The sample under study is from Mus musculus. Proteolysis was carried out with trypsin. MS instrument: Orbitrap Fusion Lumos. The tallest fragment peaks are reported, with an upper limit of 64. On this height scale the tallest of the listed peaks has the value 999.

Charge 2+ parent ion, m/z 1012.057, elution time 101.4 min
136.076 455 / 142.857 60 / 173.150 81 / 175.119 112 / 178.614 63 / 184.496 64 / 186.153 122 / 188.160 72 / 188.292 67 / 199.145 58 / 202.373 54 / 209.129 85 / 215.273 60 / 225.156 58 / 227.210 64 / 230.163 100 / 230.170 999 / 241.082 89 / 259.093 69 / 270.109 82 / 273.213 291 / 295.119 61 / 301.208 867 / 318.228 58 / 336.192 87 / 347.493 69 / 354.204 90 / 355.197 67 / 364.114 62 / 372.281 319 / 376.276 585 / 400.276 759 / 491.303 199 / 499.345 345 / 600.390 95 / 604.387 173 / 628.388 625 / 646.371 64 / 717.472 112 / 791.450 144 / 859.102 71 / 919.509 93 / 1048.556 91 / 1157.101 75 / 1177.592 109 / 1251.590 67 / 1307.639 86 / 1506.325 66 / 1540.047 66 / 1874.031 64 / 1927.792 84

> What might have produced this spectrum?
1. (tmt)-AVVEYQEEELLDK(tmt) 0.99

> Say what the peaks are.
376.276 is y1, 491.303 is y2, 604.387 is y3, 717.472 is y4, 301.208 is b1, 400.276 is b2, 499.345 is b3, 628.388 is b4, 791.450 is b5, 919.509 is b6, 1048.556 is b7, 1177.592 is b8, 273.213 is a1, 372.281 is a2, 600.390 is a4, 199.145 is internal-VV, 241.082 is internal-EE-H2O, 259.093 is internal-EE, 136.076 is imm. Y, 230.170 is whole tag

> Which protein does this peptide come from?
Vacuolar fusion protein CCZ1 homolog (Ccz1, Q8C1Y8), residues 118 to 130.

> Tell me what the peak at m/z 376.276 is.
Peak m/z 376.276 -> y1: the last residue (K), charge 1+.

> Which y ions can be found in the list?
y1, y2, y3 and y4.

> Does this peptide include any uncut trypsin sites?
None.